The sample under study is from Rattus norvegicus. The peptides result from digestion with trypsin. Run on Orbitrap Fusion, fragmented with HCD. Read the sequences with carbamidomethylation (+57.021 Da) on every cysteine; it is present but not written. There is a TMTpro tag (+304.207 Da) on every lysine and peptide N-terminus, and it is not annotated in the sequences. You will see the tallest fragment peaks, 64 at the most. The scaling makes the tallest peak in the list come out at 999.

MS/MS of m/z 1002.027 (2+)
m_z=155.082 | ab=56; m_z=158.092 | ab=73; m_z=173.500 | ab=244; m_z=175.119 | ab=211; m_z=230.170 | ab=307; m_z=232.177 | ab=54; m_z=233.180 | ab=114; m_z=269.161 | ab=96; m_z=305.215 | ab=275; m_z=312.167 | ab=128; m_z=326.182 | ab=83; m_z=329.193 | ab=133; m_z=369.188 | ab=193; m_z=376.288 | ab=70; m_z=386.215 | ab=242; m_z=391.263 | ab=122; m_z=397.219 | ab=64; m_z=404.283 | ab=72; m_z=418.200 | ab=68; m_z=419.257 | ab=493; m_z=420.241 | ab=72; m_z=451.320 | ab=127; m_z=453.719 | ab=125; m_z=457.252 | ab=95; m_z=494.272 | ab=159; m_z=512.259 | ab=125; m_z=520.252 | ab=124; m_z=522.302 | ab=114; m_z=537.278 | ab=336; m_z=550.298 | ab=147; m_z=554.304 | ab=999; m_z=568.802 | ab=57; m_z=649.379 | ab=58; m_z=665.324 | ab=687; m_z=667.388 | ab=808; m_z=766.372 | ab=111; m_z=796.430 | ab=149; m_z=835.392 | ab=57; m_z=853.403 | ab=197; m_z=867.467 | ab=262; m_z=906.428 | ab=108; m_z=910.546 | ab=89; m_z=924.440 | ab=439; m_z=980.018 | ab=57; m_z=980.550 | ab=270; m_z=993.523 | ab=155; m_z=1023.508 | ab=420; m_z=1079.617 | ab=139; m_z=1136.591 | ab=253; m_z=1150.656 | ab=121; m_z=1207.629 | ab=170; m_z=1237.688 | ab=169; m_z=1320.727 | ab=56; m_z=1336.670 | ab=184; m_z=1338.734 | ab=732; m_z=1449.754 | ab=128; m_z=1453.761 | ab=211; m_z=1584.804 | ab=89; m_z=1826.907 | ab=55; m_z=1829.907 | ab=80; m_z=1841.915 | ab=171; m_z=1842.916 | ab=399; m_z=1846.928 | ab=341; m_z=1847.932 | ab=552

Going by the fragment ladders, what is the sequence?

Precursor m/z 1002.027, charge 2+, neutral mass 2002.039 Da.

The y series is read from the C-terminus and starts from water plus a proton (19.018):
y1 175.119: +156.101 = R
y3 329.193: +154.074 = possibly G + P (order not shown)
y4 386.215: +57.022 = G
y5 457.252: +71.037 = A
y6 554.304: +97.052 = P
y7 667.388: +113.084 = L/I
y8 796.430: +129.042 = E
y9 867.467: +71.037 = A
y10 980.550: +113.083 = L/I
y11 1079.617: +99.067 = V
y12 1150.656: +71.039 = A
y13 1237.688: +87.032 = S
y14 1338.734: +101.046 = T
y15 1453.761: +115.027 = D
y16 1584.804: +131.043 = M
MH+ exceeds the last y ion by 418.24, corresponding to N with the terminal +304.21

b series (read from the N-terminus; start 1.007, a proton):
b1 419.257: +418.250 = N with the terminal +304.21
b2 550.298: +131.041 = M
b3 665.324: +115.026 = D
b4 766.372: +101.048 = T
b5 853.403: +87.031 = S
b6 924.440: +71.037 = A
b7 1023.508: +99.068 = V
b8 1136.591: +113.083 = L/I
b9 1207.629: +71.038 = A
b10 1336.670: +129.041 = E
b11 1449.754: +113.084 = L/I

Reading, N- to C-terminus: NMDTSAVLAELPAG<gap 154.074>R (unresolved stretches are given as masses). Mass does not tell L from I, so L stands for either.

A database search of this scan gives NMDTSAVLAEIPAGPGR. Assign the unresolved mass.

PG accounts for the 154.074 gap (calc. 154.074).
Calculated mass 2002.048 Da; observed 2002.039 Da.

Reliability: 0.99
Fragment matches:
155.08	int(GP)
158.09	y1-NH3
175.12	y1
305.22	intact tag
312.17	y3-NH3
329.19	y3
369.19	y4-NH3
386.22	y4
391.26	a1
419.26	b1
457.25	y5
522.30	a2
537.28	y6-NH3
550.30	b2
554.30	y6
665.32	b3
667.39	y7
766.37	b4
796.43	y8
835.39	b5-H2O
853.40	b5
867.47	y9
906.43	b6-H2O
924.44	b6
980.55	y10
993.52	p-NH3 2+
1023.51	b7
1079.62	y11
1136.59	b8
1150.66	y12
1207.63	b9
1237.69	y13
1320.73	y14-H2O
1336.67	b10
1338.73	y14
1449.75	b11
1453.76	y15
1584.80	y16